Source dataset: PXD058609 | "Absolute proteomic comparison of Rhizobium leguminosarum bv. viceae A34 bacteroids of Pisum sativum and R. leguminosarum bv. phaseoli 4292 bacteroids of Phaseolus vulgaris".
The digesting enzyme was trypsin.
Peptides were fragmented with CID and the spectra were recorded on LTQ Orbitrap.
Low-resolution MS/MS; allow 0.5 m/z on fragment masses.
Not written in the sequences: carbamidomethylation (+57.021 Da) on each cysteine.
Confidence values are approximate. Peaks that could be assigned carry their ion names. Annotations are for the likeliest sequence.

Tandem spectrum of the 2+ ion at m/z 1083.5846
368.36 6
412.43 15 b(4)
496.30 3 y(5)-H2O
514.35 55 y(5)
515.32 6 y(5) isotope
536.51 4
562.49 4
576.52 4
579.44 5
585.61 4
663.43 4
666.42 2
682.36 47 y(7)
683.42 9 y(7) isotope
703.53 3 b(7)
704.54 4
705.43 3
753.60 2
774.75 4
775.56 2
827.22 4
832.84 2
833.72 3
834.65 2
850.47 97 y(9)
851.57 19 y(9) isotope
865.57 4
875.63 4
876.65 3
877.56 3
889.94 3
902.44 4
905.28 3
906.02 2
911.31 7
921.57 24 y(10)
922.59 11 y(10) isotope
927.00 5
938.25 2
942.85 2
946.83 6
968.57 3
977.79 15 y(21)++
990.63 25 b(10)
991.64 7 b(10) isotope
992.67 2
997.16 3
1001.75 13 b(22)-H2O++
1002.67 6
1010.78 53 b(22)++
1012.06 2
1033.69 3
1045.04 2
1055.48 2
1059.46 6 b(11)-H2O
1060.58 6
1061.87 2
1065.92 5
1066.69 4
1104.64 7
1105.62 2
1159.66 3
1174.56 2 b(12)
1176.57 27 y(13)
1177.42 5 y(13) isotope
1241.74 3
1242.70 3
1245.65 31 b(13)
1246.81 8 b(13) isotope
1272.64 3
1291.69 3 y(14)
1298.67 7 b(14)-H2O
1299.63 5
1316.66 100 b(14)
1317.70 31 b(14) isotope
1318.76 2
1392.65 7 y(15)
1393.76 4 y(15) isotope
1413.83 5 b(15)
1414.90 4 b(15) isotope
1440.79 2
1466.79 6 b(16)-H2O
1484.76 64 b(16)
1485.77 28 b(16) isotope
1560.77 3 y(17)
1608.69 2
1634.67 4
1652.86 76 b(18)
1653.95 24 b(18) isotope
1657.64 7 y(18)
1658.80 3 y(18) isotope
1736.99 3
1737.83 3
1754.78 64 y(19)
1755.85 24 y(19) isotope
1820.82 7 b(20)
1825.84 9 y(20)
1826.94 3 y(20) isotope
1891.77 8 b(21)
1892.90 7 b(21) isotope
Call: VIKAPPPATDSPAAPAPAPAAQQ
Chance of being right: 99%
Other possibilities: none found
Formula: C97H156N26O30
Theoretical neutral mass: 2165.1481 Da
Explained intensity: 84%
Bond coverage: 18 of 22
Order taken from the database: V1-I2, S11-P12, P17-A18, P19-A20